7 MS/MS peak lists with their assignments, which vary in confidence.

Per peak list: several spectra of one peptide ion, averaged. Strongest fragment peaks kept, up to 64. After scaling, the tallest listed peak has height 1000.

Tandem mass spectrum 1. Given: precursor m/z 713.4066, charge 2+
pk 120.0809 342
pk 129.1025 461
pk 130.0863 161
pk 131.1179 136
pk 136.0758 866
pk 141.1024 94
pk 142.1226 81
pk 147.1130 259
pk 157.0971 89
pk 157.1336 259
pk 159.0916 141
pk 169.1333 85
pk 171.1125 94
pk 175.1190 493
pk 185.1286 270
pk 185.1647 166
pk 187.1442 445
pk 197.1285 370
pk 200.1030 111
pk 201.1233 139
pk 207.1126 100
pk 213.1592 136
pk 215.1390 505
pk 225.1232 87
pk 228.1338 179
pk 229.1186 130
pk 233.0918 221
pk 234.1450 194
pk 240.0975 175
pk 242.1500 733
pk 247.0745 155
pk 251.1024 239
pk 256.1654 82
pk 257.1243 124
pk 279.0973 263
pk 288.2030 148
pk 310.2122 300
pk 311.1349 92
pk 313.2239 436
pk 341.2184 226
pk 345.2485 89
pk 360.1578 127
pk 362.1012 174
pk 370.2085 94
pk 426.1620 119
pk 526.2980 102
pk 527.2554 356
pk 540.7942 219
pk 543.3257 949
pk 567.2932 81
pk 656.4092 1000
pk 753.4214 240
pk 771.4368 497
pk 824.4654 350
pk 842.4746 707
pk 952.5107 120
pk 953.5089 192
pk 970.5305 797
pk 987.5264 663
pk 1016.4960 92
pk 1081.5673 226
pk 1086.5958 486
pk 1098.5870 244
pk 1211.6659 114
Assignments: 175.1190 is y1, 288.2030 is y2, 543.3257 is y5, 656.4092 is y6, 771.4368 is y7, 842.4746 is y8, 970.5305 is y9, 1098.5870 is y10, 1211.6659 is y11, 215.1390 is b2, 526.2980 is y5-NH3, 753.4214 is y7-H2O, 824.4654 is y8-H2O, 953.5089 is y9-NH3, 1081.5673 is y10-NH3, 540.7942 is y10-H2O²⁺, 197.1285 is b2-H2O, 310.2122 is b3-H2O, 187.1442 is a2, 157.1336 is internal AL-CO, 185.1286 is internal AL, 200.1030 is internal QA, 201.1233 is internal DL-CO, 229.1186 is internal DL, 242.1500 is internal LQ, 257.1243 is internal QQ, 370.2085 is internal LQQ
Sequence: LTLQQADLPSALR
Reliability: confident
From protein: Nitrate/nitrite sensor protein NarQ (narQ, P27896)

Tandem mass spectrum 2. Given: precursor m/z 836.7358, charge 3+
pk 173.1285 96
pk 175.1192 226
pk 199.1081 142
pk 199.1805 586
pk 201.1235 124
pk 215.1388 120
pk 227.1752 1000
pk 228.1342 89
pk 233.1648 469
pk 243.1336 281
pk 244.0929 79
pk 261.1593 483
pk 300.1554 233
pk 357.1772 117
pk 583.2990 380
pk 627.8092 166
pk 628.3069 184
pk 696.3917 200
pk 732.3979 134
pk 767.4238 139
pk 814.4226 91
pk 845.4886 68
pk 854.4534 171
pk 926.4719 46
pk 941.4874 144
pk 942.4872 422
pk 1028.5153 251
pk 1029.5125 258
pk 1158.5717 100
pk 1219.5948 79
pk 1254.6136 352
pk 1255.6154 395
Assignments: 175.1192 is y1, 583.2990 is y5, 696.3917 is y6, 767.4238 is y7, 854.4534 is y8, 941.4874 is y9, 1028.5153 is y10, 627.8092 is y12²⁺, 201.1235 is b2, 173.1285 is a2, 1254.6136 is p²⁺, 628.3069 is y12²⁺+i, 1029.5125 is y10+i
Sequence: LSLN[Deamidated]DASLFYEPESSSALGFGFR
Reliability: probable
From protein: Elongation factor 4 (lepA, P60785)

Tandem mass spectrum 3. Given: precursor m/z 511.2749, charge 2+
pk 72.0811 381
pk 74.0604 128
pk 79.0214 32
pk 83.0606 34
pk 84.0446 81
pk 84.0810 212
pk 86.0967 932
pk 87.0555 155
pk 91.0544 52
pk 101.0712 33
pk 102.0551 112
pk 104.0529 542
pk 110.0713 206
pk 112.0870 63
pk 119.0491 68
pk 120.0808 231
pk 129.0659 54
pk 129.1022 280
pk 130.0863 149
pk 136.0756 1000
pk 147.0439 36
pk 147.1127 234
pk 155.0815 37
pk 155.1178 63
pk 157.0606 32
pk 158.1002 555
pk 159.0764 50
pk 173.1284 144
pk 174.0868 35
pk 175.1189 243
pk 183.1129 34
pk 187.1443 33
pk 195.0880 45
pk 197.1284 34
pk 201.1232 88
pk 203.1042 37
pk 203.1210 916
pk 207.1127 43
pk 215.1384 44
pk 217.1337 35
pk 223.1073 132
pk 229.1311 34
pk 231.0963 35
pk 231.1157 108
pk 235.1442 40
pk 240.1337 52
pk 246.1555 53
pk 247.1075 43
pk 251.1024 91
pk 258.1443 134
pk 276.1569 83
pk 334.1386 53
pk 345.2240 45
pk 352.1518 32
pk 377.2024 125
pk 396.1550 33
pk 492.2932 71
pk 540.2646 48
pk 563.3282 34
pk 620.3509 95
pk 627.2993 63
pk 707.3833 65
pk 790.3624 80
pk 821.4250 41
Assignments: 175.1189 is y1, 246.1555 is y2, 345.2240 is y3, 492.2932 is y4, 563.3282 is y5, 620.3509 is y6, 707.3833 is y7, 821.4250 is y8, 201.1232 is b2, 229.1311 is y2-NH3, 183.1129 is b2-H2O, 173.1284 is a2, 72.0811 is imm V, 86.0967 is imm L/I, 87.0555 is imm N, 112.0870 is imm R-NH3, 120.0808 is imm F
Sequence: LSNSGAFVAR
Reliability: confident
From protein: Formate hydrogenlyase subunit 3 (hycC, P16429)

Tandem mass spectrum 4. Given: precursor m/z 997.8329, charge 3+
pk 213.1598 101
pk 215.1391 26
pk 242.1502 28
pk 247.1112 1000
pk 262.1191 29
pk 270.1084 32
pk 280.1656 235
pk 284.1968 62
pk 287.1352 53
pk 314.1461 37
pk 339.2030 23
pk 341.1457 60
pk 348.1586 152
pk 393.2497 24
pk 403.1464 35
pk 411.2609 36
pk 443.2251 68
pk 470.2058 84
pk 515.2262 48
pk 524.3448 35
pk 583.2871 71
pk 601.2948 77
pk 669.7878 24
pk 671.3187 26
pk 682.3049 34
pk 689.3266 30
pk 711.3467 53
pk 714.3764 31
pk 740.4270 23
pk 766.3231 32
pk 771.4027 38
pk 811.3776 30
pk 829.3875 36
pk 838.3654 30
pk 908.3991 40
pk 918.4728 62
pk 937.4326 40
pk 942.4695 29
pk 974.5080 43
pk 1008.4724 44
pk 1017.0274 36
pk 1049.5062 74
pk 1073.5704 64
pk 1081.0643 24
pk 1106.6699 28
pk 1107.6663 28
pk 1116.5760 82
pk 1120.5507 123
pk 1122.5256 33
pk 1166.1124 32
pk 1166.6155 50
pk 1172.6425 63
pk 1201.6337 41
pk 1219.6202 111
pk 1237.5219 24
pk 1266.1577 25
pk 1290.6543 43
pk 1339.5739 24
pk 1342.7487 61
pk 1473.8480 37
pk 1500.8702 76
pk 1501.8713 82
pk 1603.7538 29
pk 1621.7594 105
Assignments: 247.1112 is y2, 348.1586 is y3, 689.3266 is y7, 1073.5704 is y11, 213.1598 is b2, 284.1968 is b3, 771.4027 is b8, 918.4728 is b9, 1049.5062 is b10, 1120.5507 is b11, 1219.6202 is b12, 1290.6543 is b13, 1621.7594 is b16, 515.2262 is y5-H2O, 671.3187 is y7-H2O, 829.3875 is y9-H2O, 942.4695 is y10-H2O, 1603.7538 is b16-H2O, 215.1391 is internal TL, 242.1502 is internal AVA, 287.1352 is internal GQT, 339.2030 is internal VAPA, 341.1457 is internal PAGD, 403.1464 is internal ADDT, 411.2609 is internal PVTL, 524.3448 is internal PVTLI
Sequence: LVAPAGDFFMAVADDTPVTLISAGVGQTPM
Reliability: probable
From protein: Flavohemoprotein (hmp, P24232)

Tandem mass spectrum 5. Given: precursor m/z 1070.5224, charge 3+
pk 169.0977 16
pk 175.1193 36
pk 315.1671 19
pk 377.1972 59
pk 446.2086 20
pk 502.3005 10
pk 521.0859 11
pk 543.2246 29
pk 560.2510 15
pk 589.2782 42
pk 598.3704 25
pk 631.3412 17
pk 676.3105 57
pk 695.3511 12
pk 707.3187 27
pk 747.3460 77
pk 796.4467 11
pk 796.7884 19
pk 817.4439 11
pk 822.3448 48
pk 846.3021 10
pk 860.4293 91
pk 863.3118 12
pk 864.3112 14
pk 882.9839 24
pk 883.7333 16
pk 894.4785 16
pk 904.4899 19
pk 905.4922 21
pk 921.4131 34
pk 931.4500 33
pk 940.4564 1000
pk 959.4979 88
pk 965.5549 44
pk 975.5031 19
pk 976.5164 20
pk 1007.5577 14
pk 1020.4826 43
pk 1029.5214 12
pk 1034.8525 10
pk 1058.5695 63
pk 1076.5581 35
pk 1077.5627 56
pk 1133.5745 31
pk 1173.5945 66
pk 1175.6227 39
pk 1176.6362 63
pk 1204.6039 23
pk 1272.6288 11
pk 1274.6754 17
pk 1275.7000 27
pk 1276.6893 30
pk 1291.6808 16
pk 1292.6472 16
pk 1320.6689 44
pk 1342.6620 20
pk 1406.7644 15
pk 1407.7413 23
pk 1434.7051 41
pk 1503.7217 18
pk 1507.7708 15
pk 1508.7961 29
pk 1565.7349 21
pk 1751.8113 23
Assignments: 175.1193 is y1, 377.1972 is y3, 589.2782 is y5, 676.3105 is y6, 747.3460 is y7, 860.4293 is y8, 959.4979 is y9, 1058.5695 is y10, 1173.5945 is y11, 1320.6689 is y12, 1133.5745 is y20²⁺, 315.1671 is internal KGE
Sequence: LVGMEDLADQIKKGEM[Oxidation]N[Deamidated]FDVVIASPDAMR
Reliability: likely
Close rivals: LVGM[Oxidation]EDLADQIKKGEMN[Deamidated]FDVVIASPDAMR (unlikely); LVGM[Oxidation]EDLADQ[Deamidated]IKKGEMNFDVVIASPDAMR (unlikely)
These differ only in where the modification sits.
From protein: Large ribosomal subunit protein uL1 (rplA, P0A7L0)

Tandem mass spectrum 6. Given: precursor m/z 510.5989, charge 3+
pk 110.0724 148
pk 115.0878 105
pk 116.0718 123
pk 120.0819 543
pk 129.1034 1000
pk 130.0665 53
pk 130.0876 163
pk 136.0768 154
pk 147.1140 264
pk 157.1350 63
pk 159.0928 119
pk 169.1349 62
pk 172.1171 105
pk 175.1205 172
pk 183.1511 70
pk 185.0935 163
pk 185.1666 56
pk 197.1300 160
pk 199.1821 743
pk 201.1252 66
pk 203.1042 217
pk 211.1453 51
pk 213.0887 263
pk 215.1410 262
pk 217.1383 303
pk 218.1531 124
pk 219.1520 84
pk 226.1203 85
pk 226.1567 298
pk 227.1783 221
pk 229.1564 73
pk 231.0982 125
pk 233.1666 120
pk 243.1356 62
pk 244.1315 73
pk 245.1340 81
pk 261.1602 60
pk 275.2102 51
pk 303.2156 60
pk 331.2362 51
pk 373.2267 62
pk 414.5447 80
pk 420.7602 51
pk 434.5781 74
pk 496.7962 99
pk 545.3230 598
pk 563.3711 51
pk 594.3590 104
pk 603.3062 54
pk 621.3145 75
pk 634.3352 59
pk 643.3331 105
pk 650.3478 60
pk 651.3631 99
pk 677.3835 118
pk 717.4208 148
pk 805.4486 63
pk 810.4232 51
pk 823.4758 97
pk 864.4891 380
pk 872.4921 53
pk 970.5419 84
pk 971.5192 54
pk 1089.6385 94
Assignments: 147.1140 is y1, 275.2102 is y2, 594.3590 is y5, 823.4758 is y7, 970.5419 is y8, 643.3331 is y10²⁺, 245.1340 is b2, 129.1034 is y1-H2O, 130.0876 is y1-NH3, 634.3352 is y10-H2O²⁺, 217.1383 is a2, 120.0819 is imm F, 136.0768 is imm Y, 159.0928 is imm W
Sequence: MLEWFTQYGVKK
Reliability: confident

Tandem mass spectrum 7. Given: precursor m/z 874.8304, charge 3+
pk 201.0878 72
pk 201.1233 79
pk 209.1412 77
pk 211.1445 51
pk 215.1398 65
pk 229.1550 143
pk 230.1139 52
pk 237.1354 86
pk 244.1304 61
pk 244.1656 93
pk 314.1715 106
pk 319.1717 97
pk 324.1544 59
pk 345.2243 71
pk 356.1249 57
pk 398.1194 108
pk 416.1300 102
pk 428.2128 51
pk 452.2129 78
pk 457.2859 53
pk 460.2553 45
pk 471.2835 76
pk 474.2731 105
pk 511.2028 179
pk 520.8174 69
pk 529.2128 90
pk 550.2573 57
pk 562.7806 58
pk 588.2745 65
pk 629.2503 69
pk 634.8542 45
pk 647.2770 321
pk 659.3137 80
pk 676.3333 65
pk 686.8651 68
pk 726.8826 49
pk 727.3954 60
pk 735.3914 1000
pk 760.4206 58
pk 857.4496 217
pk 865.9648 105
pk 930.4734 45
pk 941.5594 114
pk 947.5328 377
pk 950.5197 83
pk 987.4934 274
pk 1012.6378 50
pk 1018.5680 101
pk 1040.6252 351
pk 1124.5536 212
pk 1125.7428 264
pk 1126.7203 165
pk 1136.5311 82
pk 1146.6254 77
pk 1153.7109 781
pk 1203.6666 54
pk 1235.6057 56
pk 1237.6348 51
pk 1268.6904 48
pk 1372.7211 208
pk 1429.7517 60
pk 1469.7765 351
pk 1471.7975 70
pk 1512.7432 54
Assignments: 947.5328 is y8, 474.2731 is y8²⁺, 1018.5680 is y9, 1146.6254 is y10, 1372.7211 is y12, 686.8651 is y12²⁺, 1469.7765 is y13, 735.3914 is y13²⁺, 941.5594 is b8, 471.2835 is b8²⁺, 1040.6252 is b9, 520.8174 is b9²⁺, 1153.7109 is b10, 726.8826 is y13-NH3²⁺, 1012.6378 is a9, 211.1445 is internal IP, 324.1544 is internal PPE, 452.2129 is internal PPEQ, 727.3954 is y13-NH3²⁺+i
Sequence: LLYRPQGLVIPPEQAPGKLEFTR
Reliability: probable

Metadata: Source species: Escherichia coli. Fragmentation method: HCD.